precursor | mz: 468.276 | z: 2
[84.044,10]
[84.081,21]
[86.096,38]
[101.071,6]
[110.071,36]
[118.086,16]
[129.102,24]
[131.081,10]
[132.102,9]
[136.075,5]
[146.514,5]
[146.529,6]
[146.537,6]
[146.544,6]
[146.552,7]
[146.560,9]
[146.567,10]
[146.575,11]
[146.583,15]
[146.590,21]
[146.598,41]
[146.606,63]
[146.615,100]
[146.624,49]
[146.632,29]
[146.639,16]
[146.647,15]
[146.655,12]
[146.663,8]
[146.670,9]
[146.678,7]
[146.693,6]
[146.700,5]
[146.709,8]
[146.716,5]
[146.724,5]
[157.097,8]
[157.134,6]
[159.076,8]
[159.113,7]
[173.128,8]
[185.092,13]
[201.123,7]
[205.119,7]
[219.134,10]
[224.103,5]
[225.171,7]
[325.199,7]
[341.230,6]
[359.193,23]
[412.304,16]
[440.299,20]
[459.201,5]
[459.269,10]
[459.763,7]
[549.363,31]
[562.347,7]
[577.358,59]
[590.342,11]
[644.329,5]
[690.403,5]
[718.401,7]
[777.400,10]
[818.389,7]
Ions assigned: y1 at 118.086; y4 at 359.193; b3 at 341.230; b4 at 440.299; b5 at 577.358; y2-18 at 157.097; a4 at 412.304; a5 at 549.363; parent-18^2 at 459.269; parent-17^2 at 459.763; immonium L/I at 86.096; immonium H at 110.071
Leading candidate: RLAVHPSGV
Estimated confidence: fairly confident, 90%
Modifications: none | Explained intensity: 28% | Organism: Homo sapiens | Neutral mass: 934.537 Da | Residues the ladder does not order: R1-A3, P6-G8

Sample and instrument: organism=Homo sapiens. The sample: run type: fraction series; strain: SK-N-MC expressing HLA-A*02:01; material: cells; health: Ewing sarcoma; treatment: interferon gamma; dose: 100 IU/mL; time: 24 h; extract: HLA class I peptides (bb7.2 immunoprecipitation); fraction: 1. Peptides analyzed as is, no protease digest. The peptide ions were fragmented by HCD; the mass spectrometer was Orbitrap Fusion.